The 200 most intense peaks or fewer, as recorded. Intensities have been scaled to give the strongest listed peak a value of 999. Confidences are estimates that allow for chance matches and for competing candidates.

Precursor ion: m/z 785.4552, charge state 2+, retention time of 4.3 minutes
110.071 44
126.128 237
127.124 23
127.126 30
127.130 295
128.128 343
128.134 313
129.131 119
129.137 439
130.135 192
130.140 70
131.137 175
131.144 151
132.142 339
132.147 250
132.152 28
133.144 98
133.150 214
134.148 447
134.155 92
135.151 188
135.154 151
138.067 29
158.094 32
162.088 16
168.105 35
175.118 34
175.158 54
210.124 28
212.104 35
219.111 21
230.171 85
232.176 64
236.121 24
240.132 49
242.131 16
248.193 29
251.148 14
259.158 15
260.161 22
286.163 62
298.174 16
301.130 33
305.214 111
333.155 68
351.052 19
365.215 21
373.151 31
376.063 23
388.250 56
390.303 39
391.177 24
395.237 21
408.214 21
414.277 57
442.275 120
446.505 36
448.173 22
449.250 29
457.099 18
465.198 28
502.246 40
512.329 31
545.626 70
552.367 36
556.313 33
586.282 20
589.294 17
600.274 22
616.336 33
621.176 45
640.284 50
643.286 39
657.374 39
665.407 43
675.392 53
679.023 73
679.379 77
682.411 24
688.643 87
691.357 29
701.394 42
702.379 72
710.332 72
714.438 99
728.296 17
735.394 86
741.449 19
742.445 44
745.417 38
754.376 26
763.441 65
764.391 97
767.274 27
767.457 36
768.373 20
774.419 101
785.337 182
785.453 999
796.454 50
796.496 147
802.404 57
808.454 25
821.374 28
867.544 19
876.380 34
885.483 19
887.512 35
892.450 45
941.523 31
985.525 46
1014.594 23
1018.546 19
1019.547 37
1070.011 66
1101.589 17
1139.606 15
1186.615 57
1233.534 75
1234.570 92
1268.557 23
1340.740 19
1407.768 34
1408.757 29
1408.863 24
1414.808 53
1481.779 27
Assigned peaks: 552.367 -> y2+ +TK[TMTpro], 796.496 -> y4+ +IM, 867.544 -> y5+ +A, 1014.594 -> y6+ +F, 442.275 -> b1+ +[TMTpro]-H, 556.313 -> b2+ +N, 774.419 -> b4+ +FA, 887.512 -> b5+ +I, 1018.546 -> b6+ +M, 665.407 -> y3-H2O+, 1101.589 -> b7-H2O+, 414.277 -> a1+, 675.392 -> a3+, 785.453 -> precursor++, 110.071 -> H immonium, 305.214 -> intact tag, 126.128 -> tag reporter, 127.124 -> tag reporter, 127.126 -> tag reporter, 127.130 -> tag reporter, 128.128 -> tag reporter, 128.134 -> tag reporter, 129.131 -> tag reporter, 129.137 -> tag reporter, 130.135 -> tag reporter, 130.140 -> tag reporter, 131.137 -> tag reporter, 131.144 -> tag reporter, 132.142 -> tag reporter, 132.147 -> tag reporter, 132.152 -> tag reporter, 133.144 -> tag reporter, 133.150 -> tag reporter, 134.148 -> tag reporter, 134.155 -> tag reporter, 135.151 -> tag reporter, 135.154 -> tag reporter
Sequence: [TMTpro]-HNFAIMTK[TMTpro]
Assignment confidence: very high
Next best: none
Elemental formula: C59[13C]14H118N14[15N]4O17S
Calculated mass: 1568.8994 Da
Precursor error: -2.3 ppm
Matched intensity: 62%
Bond coverage: 6 of 7
Neutral mass: 1568.896 Da
Stretches of unproven order: T7-K8

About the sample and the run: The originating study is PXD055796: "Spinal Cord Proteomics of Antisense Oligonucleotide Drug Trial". Sample species: Homo sapiens. Recorded for this sample: run type: fraction series; material: spinal cord tissue; extract: high-pH reversed-phase peptide fraction; fraction: 25. Proteolysis was carried out with trypsin. Recorded with HCD fragmentation (instrument: Orbitrap Astral).